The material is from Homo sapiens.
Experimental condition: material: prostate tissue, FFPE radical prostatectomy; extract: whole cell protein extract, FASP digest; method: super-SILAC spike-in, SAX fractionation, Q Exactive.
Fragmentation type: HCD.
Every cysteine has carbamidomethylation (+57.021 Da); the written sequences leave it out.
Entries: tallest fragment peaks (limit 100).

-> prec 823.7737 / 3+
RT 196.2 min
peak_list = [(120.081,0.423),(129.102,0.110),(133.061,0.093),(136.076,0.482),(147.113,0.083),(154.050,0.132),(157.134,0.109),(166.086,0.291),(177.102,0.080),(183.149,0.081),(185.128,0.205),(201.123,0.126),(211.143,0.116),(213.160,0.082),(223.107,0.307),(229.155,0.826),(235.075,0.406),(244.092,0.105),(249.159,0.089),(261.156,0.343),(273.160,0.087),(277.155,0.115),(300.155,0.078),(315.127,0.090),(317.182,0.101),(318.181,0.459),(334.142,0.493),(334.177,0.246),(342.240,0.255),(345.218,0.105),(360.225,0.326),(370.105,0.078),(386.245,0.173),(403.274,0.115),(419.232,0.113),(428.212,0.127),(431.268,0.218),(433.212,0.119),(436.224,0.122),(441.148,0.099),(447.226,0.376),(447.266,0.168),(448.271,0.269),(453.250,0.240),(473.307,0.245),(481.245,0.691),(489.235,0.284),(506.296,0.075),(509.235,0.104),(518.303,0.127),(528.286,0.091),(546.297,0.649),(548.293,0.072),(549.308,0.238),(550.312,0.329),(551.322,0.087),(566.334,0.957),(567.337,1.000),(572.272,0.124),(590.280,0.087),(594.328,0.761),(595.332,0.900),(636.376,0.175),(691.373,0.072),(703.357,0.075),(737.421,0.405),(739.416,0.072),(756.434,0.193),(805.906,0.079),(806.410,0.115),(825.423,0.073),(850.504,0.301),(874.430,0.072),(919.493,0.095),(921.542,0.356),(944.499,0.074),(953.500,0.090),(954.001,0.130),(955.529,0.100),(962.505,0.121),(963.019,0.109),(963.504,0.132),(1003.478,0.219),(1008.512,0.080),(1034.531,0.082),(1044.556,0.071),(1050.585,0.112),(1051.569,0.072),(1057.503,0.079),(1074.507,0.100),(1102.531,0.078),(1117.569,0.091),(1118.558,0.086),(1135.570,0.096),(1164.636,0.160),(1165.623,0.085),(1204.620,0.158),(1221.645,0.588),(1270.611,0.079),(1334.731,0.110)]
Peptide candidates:
#1 SM[Oxidation]VIVPLYDTLGNEAITYIVNK (99%)
Mods: oxidation on M2; Precursor error: +4.9 ppm; Explained intensity: 36%; Protein match: Long-chain-fatty-acid--CoA ligase 1 (ACSL1, P33121); Location: 171-192; Precursor neutral mass: 2468.299 Da
Assignments:
mz,ion
129.102,y1-H2O+
136.076,immonium Y
147.113,y1+
235.075,b2+
261.156,y2+
334.142,b3+
360.225,y3+
419.232,a4+
428.212,int NEAI
447.226,b4+
473.307,y4+
489.235,int PLYD
518.303,a5+
528.286,b5-H2O+
546.297,b5+
590.280,int PLYDT
636.376,y5+
737.421,y6+
756.434,b7+
850.504,y7+
919.493,b8+
921.542,y8+
953.500,y17-H2O++
954.001,y17-NH3++
962.505,y17++
1034.531,b9+
1050.585,y9+
1117.569,b10-H2O+
1135.570,b10+
1164.636,y10+
1204.620,y11-NH3+
1221.645,y11+
1334.731,y12+